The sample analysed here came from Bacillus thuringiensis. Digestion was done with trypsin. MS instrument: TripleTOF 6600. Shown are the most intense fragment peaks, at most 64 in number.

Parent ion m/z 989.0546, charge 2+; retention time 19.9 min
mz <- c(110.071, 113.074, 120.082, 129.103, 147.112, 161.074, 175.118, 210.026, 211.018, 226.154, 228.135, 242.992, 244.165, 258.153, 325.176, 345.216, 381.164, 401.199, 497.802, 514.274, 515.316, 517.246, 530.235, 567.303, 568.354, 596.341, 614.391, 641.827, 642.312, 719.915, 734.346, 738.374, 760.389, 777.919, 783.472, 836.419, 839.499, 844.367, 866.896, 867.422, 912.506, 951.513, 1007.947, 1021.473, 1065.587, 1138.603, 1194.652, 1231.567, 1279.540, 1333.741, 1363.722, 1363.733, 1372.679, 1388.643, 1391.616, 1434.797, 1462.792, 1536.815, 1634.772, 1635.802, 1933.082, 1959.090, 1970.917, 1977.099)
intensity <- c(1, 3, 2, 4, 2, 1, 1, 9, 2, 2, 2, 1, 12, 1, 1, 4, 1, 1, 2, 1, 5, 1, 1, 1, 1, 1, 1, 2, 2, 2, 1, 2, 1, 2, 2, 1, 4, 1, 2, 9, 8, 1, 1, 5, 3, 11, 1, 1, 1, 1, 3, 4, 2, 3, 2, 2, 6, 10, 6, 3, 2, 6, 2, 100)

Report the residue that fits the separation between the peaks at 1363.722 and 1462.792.
Difference 99.070, in line with valine (V) (residue mass 99.068).

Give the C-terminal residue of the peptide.
That is lysine (K).

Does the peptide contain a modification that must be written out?
No, there is none to report.

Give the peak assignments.
1977.099 -> precursor, 244.165 -> y(2), 1138.603 -> b(10), 912.506 -> b(8), 1462.792 -> b(13), 515.316 -> y(5), 129.103 -> y(1)-H2O, 345.216 -> y(3), 839.499 -> y(8), 1363.722 -> b(12), 1065.587 -> y(10), 226.154 -> y(2)-H2O, 783.472 -> b(7), 147.112 -> y(1), 1434.797 -> a(13), 596.341 -> internal PQVGLT, 1194.652 -> y(11), 401.199 -> b(4), 614.391 -> y(6), 951.513 -> y(9)-NH3

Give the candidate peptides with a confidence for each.
ASEILLREPEPQVGLTPK
Confidence: very strong
Runners-up: none

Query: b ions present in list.
b4, b7, b8, b10, b12 and b13.

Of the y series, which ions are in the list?
y1, y2, y3, y5, y6, y8, y10 and y11.

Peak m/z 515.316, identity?
The peak at m/z 515.316 is the ion y(5), which here means the last 5 residues (GLTPK), charge 1+.